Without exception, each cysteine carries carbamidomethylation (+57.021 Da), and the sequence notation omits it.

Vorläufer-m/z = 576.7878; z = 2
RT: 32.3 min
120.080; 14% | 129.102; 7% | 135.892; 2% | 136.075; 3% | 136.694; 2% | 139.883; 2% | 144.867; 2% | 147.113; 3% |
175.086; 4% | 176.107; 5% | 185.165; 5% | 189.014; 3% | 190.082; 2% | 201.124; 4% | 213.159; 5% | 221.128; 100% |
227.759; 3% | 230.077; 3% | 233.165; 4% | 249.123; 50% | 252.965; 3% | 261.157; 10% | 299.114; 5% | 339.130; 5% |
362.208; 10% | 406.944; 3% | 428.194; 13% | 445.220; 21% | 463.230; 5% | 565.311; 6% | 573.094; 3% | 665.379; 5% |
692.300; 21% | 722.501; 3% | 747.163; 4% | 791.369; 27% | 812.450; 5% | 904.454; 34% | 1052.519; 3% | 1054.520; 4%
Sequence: TFLVNDW(+15.99)NK (90%)
Precursor error: -0.1 ppm
From protein: Secretion system C-terminal sorting domain-containing protein (Fjoh_2150, A5FHZ4)
Protein positions: 232-240
Peak assignments: F immonium = 120.080, y1-H2O = 129.102, y1 = 147.113, LV-CO internal = 185.165, LV internal = 213.159, a2 = 221.128, ND internal = 230.077, b2 = 249.123, y2 = 261.157, b3 = 362.208, y3-H2O = 445.220, y3 = 463.230, y5 = 692.300, y6 = 791.369, y7 = 904.454

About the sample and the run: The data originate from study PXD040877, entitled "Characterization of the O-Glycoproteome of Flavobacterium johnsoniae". Sample organism: Flavobacterium johnsoniae UW101. Conditions of this sample: strain: UW101; extract: SDS-PAGE gel bands, trypsin digest. Enzyme used for proteolysis: trypsin. Spectra were acquired on Orbitrap Fusion Lumos.